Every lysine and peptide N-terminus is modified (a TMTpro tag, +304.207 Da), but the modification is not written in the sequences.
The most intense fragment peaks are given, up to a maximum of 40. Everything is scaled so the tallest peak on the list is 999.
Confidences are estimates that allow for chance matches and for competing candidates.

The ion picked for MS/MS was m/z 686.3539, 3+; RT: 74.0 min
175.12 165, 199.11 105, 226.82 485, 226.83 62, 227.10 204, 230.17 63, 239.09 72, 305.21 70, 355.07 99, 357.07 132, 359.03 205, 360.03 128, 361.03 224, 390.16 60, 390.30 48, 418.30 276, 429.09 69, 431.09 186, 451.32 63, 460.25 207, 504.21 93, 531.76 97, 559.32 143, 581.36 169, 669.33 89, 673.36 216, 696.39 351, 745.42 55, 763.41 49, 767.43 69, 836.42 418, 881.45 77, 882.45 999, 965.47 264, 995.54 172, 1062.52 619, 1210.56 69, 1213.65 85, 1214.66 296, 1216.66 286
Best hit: LYDADLPEYNVAVDR (high)
PTMs: only the fixed ones; Elemental formula: C86[13C]7H142N20[15N]2O30; Calculated mass: 2056.0438 Da; Precursor error: -1.9 ppm; Intensity explained: 63%; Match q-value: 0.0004
Fragment matches: 175.12 is y1; 460.25 is y4; 559.32 is y5; 673.36 is y6; 836.42 is y7; 965.47 is y8; 1062.52 is y9; 531.76 is y9++; 418.30 is b1; 581.36 is b2; 696.39 is b3; 767.43 is b4; 882.45 is b5; 995.54 is b6; 390.30 is a1; 199.11 is internal PE-CO; 227.10 is internal PE; 390.16 is internal PEY; 504.21 is internal PEYN; 305.21 is tag ion

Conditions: Proteins were cut into peptides with trypsin. Instrument for these spectra: Orbitrap Fusion Lumos.